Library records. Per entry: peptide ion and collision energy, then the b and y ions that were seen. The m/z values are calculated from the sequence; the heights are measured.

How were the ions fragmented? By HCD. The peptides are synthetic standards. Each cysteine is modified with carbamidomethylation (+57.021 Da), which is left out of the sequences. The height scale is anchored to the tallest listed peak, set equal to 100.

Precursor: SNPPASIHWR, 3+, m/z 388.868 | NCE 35
peak 175.119 51 y1,
peak 202.082 45 b2,
peak 249.632 29 y3^2+,
peak 306.174 6 y4^2+,
peak 349.690 12 y5^2+,
peak 361.198 55 y2,
peak 385.209 22 y6^2+,
peak 433.735 79 y7^2+,
peak 482.262 23 y8^2+,
peak 498.257 58 y3,
peak 611.341 22 y4,
peak 698.373 96 y5,
peak 769.410 100 y6,
peak 866.463 88 y7

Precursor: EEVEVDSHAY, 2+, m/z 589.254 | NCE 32
peak 182.081 9 y1,
peak 253.118 4 y2,
peak 259.092 100 b2,
peak 346.156 1 y6^2+,
peak 358.161 11 b3,
peak 390.177 49 y3,
peak 460.211 2 y8^2+,
peak 477.209 48 y4,
peak 487.203 6 b4,
peak 592.236 81 y5,
peak 691.305 76 y6,
peak 701.299 1 b6,
peak 820.347 69 y7,
peak 919.416 35 y8,
peak 1048.458 2 y9

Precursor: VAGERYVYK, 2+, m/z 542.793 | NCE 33
peak 147.113 100 y1,
peak 171.113 28 b2,
peak 310.176 43 y2,
peak 457.740 13 y7^2+,
peak 493.259 49 y8^2+,
peak 513.278 13 b5,
peak 676.341 31 b6,
peak 728.409 14 y5,
peak 775.410 73 b7,
peak 914.473 72 y7,
peak 938.473 55 b8,
peak 985.510 85 y8

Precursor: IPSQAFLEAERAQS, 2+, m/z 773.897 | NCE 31
peak 211.144 24 b2,
peak 298.176 14 b3,
peak 426.235 13 b4,
peak 461.247 16 y4,
peak 497.272 16 b5,
peak 590.289 17 y5,
peak 644.340 32 b6,
peak 661.326 51 y6,
peak 717.355 71 y13^2+,
peak 721.375 9 b13^2+,
peak 790.369 74 y7,
peak 903.453 76 y8,
peak 1050.521 100 y9,
peak 1121.559 84 y10,
peak 1249.617 20 y11,
peak 1336.649 76 y12,
peak 1433.702 11 y13